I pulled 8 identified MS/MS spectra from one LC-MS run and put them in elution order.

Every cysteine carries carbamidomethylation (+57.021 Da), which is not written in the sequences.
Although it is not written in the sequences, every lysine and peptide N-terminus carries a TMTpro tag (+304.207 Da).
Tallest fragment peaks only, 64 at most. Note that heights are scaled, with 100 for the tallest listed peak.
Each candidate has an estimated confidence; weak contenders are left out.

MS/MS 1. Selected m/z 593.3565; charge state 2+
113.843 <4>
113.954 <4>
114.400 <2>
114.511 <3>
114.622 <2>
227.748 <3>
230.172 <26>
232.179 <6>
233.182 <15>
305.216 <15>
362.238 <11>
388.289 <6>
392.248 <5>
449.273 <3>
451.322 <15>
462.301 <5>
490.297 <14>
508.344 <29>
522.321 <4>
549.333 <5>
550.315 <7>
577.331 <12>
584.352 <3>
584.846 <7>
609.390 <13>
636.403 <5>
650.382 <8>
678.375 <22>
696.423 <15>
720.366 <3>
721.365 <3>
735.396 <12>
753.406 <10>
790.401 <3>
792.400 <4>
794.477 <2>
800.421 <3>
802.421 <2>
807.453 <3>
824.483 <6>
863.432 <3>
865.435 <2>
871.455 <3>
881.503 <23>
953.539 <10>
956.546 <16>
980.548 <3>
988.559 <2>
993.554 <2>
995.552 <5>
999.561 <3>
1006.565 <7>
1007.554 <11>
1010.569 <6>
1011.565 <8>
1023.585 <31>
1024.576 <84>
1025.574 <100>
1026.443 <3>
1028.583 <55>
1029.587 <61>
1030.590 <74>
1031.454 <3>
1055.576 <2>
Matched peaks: [(305.22, "cleaved tag"), (392.25, "b1"), (449.27, "b2"), (451.32, "y1"), (508.34, "y2"), (549.33, "a4"), (577.33, "b4"), (584.35, "p-H2O(2+)"), (584.85, "p-NH3(2+)"), (609.39, "y3"), (650.38, "a5"), (678.38, "b5"), (735.40, "b6"), (794.48, "y6")]
Call: SGAGTGK
Reliability: highly likely, 90%
Monoisotopic mass: 1184.7010 Da
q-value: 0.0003

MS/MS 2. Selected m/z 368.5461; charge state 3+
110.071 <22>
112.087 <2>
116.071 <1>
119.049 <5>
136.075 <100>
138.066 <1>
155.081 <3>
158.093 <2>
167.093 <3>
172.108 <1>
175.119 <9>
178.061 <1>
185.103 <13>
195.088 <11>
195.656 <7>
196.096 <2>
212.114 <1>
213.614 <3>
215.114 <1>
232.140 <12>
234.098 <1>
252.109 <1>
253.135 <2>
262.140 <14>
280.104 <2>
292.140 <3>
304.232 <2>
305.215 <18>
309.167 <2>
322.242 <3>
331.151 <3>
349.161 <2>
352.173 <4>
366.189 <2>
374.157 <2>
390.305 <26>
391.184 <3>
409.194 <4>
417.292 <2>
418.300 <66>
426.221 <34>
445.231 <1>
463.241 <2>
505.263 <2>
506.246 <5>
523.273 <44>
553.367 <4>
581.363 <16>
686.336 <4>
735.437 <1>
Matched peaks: [(110.07, "Imm-H"), (112.09, "Imm-R-NH3"), (136.08, "Imm-Y"), (155.08, "int PG"), (158.09, "y1-NH3"), (167.09, "int GH-CO"), (175.12, "y1"), (185.10, "y3(2+)"), (195.09, "int GH"), (213.61, "y4(2+)"), (215.11, "y2-NH3"), (232.14, "y2"), (252.11, "int GHG"), (262.14, "y5(2+)"), (292.14, "int PGH"), (305.22, "cleaved tag"), (349.16, "int PGHG"), (352.17, "y3-NH3"), (390.31, "a1"), (409.19, "y4-NH3"), (418.30, "b1"), (426.22, "y4"), (506.25, "y5-NH3"), (523.27, "y5"), (553.37, "a2"), (581.36, "b2"), (686.34, "y6"), (735.44, "b4")]
Call: IYPGHGR
Reliability: highly likely, 90%
Monoisotopic mass: 1102.6208 Da
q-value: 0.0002

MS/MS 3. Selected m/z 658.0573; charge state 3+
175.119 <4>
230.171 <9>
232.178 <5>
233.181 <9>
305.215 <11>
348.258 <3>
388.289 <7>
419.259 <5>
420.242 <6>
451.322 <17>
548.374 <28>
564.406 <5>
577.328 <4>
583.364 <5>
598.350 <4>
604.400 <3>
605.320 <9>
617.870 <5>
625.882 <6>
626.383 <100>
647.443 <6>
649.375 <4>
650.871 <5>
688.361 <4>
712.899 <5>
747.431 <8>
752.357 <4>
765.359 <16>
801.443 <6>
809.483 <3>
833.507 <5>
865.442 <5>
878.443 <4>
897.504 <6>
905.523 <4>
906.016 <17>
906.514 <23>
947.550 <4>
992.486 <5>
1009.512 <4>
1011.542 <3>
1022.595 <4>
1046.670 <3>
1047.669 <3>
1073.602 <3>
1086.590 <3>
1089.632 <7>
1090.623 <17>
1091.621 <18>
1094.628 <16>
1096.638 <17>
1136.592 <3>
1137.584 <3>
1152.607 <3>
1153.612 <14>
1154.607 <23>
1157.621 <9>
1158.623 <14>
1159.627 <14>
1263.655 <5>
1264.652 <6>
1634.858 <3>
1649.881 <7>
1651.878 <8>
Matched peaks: [(305.22, "cleaved tag"), (420.24, "b1"), (451.32, "y1"), (548.37, "y2"), (604.40, "y5(2+)"), (712.90, "b7(2+)"), (765.36, "b4"), (878.44, "b5"), (992.49, "b6")]
Call: DTEDINKPK
Reliability: highly likely, 90%
Monoisotopic mass: 1971.1458 Da
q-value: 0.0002

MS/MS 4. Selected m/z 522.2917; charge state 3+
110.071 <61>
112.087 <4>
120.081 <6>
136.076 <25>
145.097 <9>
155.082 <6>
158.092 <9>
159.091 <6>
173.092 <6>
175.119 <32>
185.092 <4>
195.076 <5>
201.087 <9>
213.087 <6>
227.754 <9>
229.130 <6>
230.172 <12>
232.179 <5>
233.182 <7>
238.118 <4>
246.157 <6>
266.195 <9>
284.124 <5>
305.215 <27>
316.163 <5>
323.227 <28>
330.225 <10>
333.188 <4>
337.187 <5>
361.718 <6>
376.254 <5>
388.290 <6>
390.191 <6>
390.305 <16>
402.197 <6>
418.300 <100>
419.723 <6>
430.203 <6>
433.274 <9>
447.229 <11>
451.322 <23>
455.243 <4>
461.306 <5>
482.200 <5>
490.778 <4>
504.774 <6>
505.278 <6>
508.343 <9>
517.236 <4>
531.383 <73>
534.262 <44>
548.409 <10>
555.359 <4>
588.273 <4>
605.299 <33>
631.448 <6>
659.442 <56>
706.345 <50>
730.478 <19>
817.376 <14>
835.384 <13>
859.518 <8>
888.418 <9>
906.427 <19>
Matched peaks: [(112.09, "Imm-R-NH3"), (145.10, "int TA-CO"), (155.08, "int TA-H2O"), (158.09, "y1-NH3"), (173.09, "int TA"), (175.12, "y1"), (201.09, "int AE"), (229.13, "y2-NH3"), (246.16, "y2"), (305.22, "cleaved tag"), (316.16, "y3-NH3"), (333.19, "y3"), (390.31, "a1"), (418.30, "b1"), (430.20, "y4-NH3"), (447.23, "y4"), (517.24, "y5-NH3"), (531.38, "b2"), (534.26, "y5"), (588.27, "y6-NH3"), (605.30, "y6"), (631.45, "a3"), (659.44, "b3"), (706.35, "y7"), (730.48, "b4"), (817.38, "y8-H2O"), (835.38, "y8"), (859.52, "b5"), (888.42, "y9-H2O"), (906.43, "y9")]
Call: LLQAETASNSAR
Reliability: almost certain, 99%
Monoisotopic mass: 1563.8541 Da
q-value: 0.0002

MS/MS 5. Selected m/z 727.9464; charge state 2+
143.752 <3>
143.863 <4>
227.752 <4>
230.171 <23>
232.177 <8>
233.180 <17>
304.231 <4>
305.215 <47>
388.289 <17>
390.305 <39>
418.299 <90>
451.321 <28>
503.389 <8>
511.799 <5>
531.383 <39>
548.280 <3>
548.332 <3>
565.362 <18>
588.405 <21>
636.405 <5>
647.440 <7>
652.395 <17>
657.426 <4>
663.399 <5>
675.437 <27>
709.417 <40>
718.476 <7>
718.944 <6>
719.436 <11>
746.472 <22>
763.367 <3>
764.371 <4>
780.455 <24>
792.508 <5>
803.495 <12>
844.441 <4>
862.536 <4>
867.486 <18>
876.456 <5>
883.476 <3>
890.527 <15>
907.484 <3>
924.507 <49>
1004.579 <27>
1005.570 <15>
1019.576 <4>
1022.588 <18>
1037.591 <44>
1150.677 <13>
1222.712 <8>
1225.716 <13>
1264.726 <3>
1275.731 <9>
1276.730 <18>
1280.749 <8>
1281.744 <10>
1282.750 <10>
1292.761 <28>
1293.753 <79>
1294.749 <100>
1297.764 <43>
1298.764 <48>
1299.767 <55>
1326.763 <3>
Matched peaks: [(305.22, "cleaved tag"), (390.31, "a1"), (418.30, "b1"), (451.32, "y1"), (503.39, "a2"), (531.38, "b2"), (548.33, "y2-NH3"), (565.36, "y2"), (588.41, "b3"), (647.44, "a4"), (652.40, "y3"), (657.43, "b4-H2O"), (675.44, "b4"), (709.42, "y4"), (718.48, "a5"), (718.94, "p-H2O(2+)"), (719.44, "p-NH3(2+)"), (746.47, "b5"), (780.46, "y5"), (803.50, "b6"), (862.54, "a7"), (867.49, "y6"), (890.53, "b7"), (907.48, "y7-NH3"), (924.51, "y7"), (1004.58, "b8"), (1019.58, "y8-H2O"), (1037.59, "y8")]
Call: LLGSAGSNK
Reliability: almost certain, 99%
Monoisotopic mass: 1453.8750 Da
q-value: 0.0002

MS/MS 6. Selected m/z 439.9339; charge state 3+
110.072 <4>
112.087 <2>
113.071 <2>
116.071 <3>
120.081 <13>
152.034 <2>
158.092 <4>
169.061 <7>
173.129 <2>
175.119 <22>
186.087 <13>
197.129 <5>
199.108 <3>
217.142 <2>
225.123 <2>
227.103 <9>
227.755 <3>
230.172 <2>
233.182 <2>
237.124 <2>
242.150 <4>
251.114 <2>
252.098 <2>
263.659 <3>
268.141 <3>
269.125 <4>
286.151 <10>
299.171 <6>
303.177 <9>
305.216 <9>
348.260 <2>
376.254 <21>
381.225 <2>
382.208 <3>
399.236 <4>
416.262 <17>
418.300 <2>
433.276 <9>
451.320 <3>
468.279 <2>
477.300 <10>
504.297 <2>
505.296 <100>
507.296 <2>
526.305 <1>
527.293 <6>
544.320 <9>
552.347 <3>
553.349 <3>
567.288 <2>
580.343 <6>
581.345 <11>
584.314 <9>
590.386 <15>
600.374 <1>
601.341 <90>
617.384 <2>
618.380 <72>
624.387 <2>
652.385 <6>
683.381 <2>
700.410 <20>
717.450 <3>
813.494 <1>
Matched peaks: [(112.09, "Imm-R-NH3"), (158.09, "y1-NH3"), (175.12, "y1"), (186.09, "int GQ"), (242.15, "int QL"), (286.15, "y2-NH3"), (299.17, "int GQL"), (303.18, "y2"), (305.22, "cleaved tag"), (348.26, "a1"), (376.25, "b1"), (399.24, "y3-NH3"), (416.26, "y3"), (477.30, "a2"), (505.30, "b2"), (527.29, "y4-NH3"), (544.32, "y4"), (584.31, "y5-NH3"), (590.39, "a3"), (600.37, "b3-H2O"), (601.34, "y5"), (618.38, "b3"), (683.38, "y6-NH3"), (700.41, "y6"), (717.45, "b4"), (813.49, "y7")]
Call: AELVGQLQR
Reliability: almost certain, 99%
Monoisotopic mass: 1316.7737 Da
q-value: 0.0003

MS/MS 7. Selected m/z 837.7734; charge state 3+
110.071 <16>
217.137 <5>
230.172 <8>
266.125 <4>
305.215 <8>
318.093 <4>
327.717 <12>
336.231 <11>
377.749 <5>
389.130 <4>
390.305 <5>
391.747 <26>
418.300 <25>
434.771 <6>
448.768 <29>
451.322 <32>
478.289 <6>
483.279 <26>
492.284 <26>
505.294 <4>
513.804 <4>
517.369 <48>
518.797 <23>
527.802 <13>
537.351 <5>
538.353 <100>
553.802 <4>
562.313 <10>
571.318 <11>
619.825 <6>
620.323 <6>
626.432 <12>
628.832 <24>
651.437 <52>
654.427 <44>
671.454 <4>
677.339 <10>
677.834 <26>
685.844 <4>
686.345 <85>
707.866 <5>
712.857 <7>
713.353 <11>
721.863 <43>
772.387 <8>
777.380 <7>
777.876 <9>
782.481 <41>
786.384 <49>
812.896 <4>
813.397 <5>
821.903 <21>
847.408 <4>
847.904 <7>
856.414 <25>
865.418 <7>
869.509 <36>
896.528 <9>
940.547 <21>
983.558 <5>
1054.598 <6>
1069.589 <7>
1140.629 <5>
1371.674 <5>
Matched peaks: [(110.07, "Imm-H"), (266.13, "int HQ"), (305.22, "cleaved tag"), (318.09, "int SDD"), (327.72, "b3(2+)"), (389.13, "int ASDD"), (390.31, "a1"), (391.75, "b4(2+)"), (418.30, "b1"), (448.77, "b5(2+)"), (451.32, "y1"), (483.28, "b6-H2O(2+)"), (492.28, "b6(2+)"), (517.37, "b2"), (518.80, "b7-H2O(2+)"), (527.80, "b7(2+)"), (538.35, "y2"), (562.31, "b8-H2O(2+)"), (571.32, "b8(2+)"), (619.83, "b9-H2O(2+)"), (620.32, "b9-NH3(2+)"), (626.43, "a3"), (628.83, "b9(2+)"), (651.44, "y3"), (654.43, "b3"), (677.34, "b10-H2O(2+)"), (677.83, "b10-NH3(2+)"), (685.84, "y10(2+)"), (686.35, "b10(2+)"), (712.86, "b11-H2O(2+)"), (713.35, "b11-NH3(2+)"), (721.86, "b11(2+)"), (777.38, "b12-H2O(2+)"), (777.88, "b12-NH3(2+)"), (782.48, "b4"), (786.38, "b12(2+)"), (812.90, "b13-H2O(2+)"), (813.40, "b13-NH3(2+)"), (821.90, "b13(2+)"), (856.41, "b14-H2O(2+)"), (865.42, "b14(2+)"), (869.51, "y5"), (896.53, "b5"), (940.55, "y6"), (983.56, "b6"), (1054.60, "b7"), (1069.59, "y7"), (1140.63, "y8"), (1371.67, "b10")]
Call: LVHQNSASDDAEASMISK
Reliability: almost certain, 99%
Monoisotopic mass: 2510.2932 Da
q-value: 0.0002

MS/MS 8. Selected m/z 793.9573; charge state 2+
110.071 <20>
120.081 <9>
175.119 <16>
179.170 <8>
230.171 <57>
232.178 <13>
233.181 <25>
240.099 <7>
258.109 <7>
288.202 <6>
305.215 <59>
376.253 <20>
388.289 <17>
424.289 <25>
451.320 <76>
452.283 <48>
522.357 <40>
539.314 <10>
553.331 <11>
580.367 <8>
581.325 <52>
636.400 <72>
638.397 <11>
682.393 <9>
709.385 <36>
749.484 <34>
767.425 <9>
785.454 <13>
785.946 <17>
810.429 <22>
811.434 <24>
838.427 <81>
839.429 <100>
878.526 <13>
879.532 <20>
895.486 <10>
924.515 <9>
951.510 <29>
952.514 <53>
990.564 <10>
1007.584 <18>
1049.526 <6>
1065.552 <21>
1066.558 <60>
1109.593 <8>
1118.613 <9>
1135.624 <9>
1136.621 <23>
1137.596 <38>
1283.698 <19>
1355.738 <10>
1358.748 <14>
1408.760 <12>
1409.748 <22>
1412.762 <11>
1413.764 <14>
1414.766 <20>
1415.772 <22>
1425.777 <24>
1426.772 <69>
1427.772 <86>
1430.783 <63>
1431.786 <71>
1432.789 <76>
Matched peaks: [(120.08, "Imm-F"), (305.22, "cleaved tag"), (424.29, "a1"), (451.32, "y1"), (452.28, "b1"), (522.36, "y2"), (553.33, "a2"), (581.33, "b2"), (636.40, "y3"), (709.39, "b3"), (749.48, "y4"), (810.43, "a4"), (838.43, "b4"), (878.53, "y5"), (951.51, "b5"), (1065.55, "b6"), (1135.62, "y7")]
Call: FEQEINAK
Reliability: almost certain, 99%
Monoisotopic mass: 1585.8961 Da
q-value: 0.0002

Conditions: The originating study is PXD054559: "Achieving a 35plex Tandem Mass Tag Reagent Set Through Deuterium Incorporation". The sample is from Homo sapiens. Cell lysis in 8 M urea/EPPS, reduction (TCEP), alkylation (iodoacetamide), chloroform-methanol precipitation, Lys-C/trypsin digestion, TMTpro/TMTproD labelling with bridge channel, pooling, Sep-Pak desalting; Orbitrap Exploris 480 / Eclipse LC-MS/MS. Sample conditions: material: cells. The proteins were cleaved with trypsin. Frag. method: HCD.